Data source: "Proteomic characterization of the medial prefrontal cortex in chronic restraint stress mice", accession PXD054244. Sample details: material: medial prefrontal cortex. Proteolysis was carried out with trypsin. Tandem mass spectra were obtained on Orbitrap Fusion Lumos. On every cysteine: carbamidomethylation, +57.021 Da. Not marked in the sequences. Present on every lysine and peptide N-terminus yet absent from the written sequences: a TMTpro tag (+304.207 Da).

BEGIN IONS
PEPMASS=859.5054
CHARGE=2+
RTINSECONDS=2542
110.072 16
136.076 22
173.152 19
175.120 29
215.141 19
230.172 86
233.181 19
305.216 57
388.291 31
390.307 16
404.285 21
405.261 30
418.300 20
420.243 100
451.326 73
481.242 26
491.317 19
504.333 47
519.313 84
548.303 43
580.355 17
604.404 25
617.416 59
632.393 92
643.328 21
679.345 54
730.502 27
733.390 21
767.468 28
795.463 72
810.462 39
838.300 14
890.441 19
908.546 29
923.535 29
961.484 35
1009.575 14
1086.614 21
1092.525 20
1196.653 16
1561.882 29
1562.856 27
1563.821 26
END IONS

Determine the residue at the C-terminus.
The residue is lysine (K).

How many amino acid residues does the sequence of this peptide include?
It contains 9 residues.

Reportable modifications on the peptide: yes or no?
No, none to report.

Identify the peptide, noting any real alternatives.
DVIYLTEEK, 90%

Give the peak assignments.
y1 at 451.326, y2 at 580.355, y4 at 810.462, y5 at 923.535, y6 at 1086.614, b1 at 420.243, b2 at 519.313, b3 at 632.393, b4 at 795.463, b5 at 908.546, b6 at 1009.575, a2 at 491.317, a3 at 604.404, a4 at 767.468, internal LT at 215.141, immonium Y at 136.076, intact tag at 305.216

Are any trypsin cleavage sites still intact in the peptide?
No missed sites.

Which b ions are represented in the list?
b1, b2, b3, b4, b5 and b6.